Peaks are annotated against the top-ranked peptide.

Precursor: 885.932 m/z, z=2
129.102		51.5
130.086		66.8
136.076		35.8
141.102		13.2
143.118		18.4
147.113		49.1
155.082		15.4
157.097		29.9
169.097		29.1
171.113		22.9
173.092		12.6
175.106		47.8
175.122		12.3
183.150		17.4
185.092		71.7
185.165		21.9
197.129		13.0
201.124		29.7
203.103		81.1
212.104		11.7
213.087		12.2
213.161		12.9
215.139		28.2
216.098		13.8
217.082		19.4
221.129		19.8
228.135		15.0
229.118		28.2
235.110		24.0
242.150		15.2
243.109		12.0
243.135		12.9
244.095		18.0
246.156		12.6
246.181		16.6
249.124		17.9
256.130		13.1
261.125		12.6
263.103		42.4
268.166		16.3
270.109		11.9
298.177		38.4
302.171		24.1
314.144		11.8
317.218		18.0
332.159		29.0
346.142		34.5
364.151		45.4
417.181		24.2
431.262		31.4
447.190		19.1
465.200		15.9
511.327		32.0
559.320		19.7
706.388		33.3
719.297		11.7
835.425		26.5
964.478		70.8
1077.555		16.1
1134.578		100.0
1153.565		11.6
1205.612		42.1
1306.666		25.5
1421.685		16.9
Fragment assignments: 129.10: y(1)-H2O | 130.09: y(1)-NH3 | 143.12: int(GI-CO) | 147.11: y(1) | 155.08: int(TA-H2O) | 171.11: int(GI) | 173.09: int(TA) | 175.11: a(2) | 185.09: b(2)-H2O | 203.10: b(2) | 215.14: int(IE-CO) | 217.08: int(DT) | 221.13: int(TF-CO) | 235.11: int(FD-CO) | 242.15: int(AGI) | 243.11: int(QN) | 243.14: int(IE) | 246.18: y(2) | 249.12: int(TF) | 263.10: int(FD) | 314.14: int(QNA) | 317.22: y(3) | 332.16: b(3)-H2O | 346.14: int(TFD-H2O) | 364.15: int(TFD) | 431.26: y(4) | 447.19: b(4)-H2O | 465.20: b(4) | 559.32: y(5) | 706.39: y(6) | 835.43: y(7) | 964.48: y(8) | 1077.56: y(9) | 1134.58: y(10) | 1205.61: y(11) | 1306.67: y(12) | 1421.69: y(13)
Suggested sequence: TTFDTAGIEEFQNAVK [near certain]
Modifications: none; Monoisotopic mass: 1769.8472 Da; Intensity explained: 70%; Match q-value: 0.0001; Precursor neutral mass: 1769.849 Da; Residues the ladder does not order: none

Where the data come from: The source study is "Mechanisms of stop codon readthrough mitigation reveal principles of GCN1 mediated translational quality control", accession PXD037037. Species in the dataset: Caenorhabditis elegans and Homo sapiens. Digestion was done with trypsin. Which instrument and fragmentation? Q Exactive HF and HCD.